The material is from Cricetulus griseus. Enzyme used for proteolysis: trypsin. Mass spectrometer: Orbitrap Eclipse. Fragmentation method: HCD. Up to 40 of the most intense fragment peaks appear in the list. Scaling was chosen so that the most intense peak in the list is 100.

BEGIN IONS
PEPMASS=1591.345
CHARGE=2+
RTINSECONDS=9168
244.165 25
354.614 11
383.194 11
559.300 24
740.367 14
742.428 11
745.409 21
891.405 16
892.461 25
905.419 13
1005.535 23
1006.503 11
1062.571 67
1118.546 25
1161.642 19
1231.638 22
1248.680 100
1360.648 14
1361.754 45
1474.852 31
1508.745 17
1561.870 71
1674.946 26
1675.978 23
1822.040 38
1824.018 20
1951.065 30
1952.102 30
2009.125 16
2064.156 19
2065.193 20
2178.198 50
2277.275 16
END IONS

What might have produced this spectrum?
IEGLTDEFVNLEFLSLISVGLFSVSDLPK
Chance of being right: 0.99

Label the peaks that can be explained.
{"1248.68": "y12", "1561.87": "y15", "1062.57": "y10", "2178.20": "y20", "1361.75": "y13", "1822.04": "y17", "1474.85": "y14", "1951.07": "y18", "1674.95": "y16", "892.46": "y8", "244.17": "y2", "1118.55": "b10", "559.30": "y5", "1231.64": "b11", "745.41": "y7", "2064.16": "y19", "1161.64": "y11", "2277.28": "y21", "1360.65": "b12", "905.42": "b8"}

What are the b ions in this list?
b8, b10, b11 and b12.

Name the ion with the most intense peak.
The peak at m/z 1248.680 is assigned to y12, which represents the last 12 residues (SVGLFSVSDLPK), charge 1+.